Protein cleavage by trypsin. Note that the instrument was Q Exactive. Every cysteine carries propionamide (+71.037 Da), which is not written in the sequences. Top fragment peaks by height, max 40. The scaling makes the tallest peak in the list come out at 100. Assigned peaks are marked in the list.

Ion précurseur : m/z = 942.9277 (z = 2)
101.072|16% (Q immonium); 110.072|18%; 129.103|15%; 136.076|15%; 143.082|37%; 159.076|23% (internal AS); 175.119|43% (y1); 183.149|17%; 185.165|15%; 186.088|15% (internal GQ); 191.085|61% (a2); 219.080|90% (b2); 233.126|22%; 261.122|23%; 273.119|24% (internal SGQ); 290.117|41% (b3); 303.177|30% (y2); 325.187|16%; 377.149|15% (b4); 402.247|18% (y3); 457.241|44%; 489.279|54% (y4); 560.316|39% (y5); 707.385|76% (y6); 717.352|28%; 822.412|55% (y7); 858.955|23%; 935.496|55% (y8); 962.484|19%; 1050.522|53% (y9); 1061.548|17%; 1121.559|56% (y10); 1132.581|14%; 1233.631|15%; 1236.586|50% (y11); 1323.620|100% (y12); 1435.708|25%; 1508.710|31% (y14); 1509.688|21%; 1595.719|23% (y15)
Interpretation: SMASGQSDADLDFASVQR (0.99)
Elemental formula: C76H121N23O31S; Share of listed intensity explained: 72%; Backbone bonds with an ion: 15 of 17; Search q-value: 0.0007; Cleavage: one end was not made by the enzyme; Order taken from the database: S1-M2, G5-Q6